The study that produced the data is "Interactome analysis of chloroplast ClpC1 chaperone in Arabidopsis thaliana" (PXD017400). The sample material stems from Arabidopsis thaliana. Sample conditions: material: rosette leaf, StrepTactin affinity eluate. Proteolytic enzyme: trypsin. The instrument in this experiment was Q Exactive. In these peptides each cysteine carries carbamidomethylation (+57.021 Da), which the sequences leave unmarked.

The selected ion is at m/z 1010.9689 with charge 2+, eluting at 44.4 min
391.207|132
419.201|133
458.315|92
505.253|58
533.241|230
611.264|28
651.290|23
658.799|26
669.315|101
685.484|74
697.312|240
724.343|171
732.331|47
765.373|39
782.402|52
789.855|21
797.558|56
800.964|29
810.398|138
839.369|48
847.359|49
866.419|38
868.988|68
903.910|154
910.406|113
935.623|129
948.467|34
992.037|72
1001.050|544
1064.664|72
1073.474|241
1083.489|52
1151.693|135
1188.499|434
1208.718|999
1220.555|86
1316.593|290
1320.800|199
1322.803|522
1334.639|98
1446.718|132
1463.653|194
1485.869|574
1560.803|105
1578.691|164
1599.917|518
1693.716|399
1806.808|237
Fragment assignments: y4 at 611.264, y5 at 724.343, y6 at 839.369, y7 at 910.406, y8 at 1073.474, y9 at 1188.499, y10 at 1316.593, y10++ at 658.799, y11 at 1463.653, y11++ at 732.331, y12 at 1578.691, y12++ at 789.855, y13 at 1693.716, y13++ at 847.359, y14 at 1806.808, y14++ at 903.910, b8 at 948.467
Best hit: TIIDDFKDYADLCFER [99%]
Share of listed intensity explained: 32%
Bonds covered: 11 of 15
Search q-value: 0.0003
Observed mass: 2019.923 Da